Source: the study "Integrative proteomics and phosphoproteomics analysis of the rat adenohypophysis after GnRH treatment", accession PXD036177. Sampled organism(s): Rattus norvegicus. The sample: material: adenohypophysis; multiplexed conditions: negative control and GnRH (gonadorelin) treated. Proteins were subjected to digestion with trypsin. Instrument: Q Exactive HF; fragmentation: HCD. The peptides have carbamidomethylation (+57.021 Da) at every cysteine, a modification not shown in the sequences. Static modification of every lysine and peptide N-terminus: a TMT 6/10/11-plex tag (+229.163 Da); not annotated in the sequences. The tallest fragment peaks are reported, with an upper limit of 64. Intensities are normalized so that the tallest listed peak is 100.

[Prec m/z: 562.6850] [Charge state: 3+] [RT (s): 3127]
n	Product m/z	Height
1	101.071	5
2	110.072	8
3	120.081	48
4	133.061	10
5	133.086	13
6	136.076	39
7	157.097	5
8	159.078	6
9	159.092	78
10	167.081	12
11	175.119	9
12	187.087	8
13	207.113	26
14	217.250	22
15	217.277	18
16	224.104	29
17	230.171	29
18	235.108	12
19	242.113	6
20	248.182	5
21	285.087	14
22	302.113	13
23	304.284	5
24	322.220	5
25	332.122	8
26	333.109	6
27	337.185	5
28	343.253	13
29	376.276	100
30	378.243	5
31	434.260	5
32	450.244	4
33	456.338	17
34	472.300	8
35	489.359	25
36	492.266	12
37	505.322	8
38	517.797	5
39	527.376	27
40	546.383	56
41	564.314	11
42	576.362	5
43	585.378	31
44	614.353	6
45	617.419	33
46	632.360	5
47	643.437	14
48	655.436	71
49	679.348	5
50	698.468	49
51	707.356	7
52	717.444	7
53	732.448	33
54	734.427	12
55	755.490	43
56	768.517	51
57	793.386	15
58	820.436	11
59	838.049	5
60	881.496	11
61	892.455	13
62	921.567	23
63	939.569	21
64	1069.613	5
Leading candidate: IIAQLWDAGIK - 99%
Explained intensity: 46%
Bond coverage: 10 of 10
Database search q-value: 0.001
Measured neutral mass: 1685.033 Da
Order taken from the database: none
Fragment assignments: 101.071 immonium Q, 159.092 immonium W, 230.171 intact tag, 302.113 int(WD), 343.253 b1, 376.276 y1, 456.338 b2, 489.359 y2, 527.376 b3, 546.383 y3, 617.419 y4, 655.436 b4, 732.448 y5, 768.517 b5, 1069.613 b7